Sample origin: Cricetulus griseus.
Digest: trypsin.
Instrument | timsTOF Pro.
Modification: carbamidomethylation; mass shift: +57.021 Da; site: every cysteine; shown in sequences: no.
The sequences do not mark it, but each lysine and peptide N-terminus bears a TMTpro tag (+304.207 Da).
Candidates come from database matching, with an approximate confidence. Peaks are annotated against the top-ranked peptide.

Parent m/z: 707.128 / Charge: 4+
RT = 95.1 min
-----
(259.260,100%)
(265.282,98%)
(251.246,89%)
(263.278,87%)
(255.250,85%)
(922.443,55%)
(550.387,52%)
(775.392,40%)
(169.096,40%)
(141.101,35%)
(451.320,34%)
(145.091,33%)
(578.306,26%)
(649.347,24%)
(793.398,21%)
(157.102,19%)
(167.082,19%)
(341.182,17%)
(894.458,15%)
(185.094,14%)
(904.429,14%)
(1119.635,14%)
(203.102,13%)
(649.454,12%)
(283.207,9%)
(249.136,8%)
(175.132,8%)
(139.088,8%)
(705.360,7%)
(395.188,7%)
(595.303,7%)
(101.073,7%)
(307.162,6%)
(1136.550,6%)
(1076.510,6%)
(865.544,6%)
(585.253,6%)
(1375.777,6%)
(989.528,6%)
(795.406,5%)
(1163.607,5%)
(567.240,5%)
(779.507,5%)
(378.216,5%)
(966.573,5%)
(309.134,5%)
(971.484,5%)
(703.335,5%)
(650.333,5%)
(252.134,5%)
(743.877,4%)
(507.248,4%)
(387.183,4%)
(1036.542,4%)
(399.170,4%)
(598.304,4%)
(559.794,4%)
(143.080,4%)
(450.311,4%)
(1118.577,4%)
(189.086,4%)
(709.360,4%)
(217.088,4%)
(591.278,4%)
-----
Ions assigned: 451.320 y1, 550.387 y2, 649.454 y3, 966.573 y6, 578.306 b3, 649.347 b4, 793.398 b6, 922.443 b7, 1375.777 y11-H2O, 775.392 b6-H2O, 904.429 b7-H2O
Peptide call: GSEAGSELTAQPAAPSTTSEVVK (good, 90%)
PTMs: only the fixed ones
Molecular formula: C108[13C]14H203N27[15N]4O44
Monoisotopic mass: 2824.4951 Da
Explained intensity: 25%
Bonds covered: 8 of 22
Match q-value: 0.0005
Protein match: Membrane-associated phosphatidylinositol transfer protein 1 (Pitpnm1, G3I3Z0)
Residues: 805-827
Species: Cricetulus griseus
Precursor neutral mass: 2824.483 Da
Order not shown by the fragments: G1-E3, G5-S6, L8-T17, T18-E20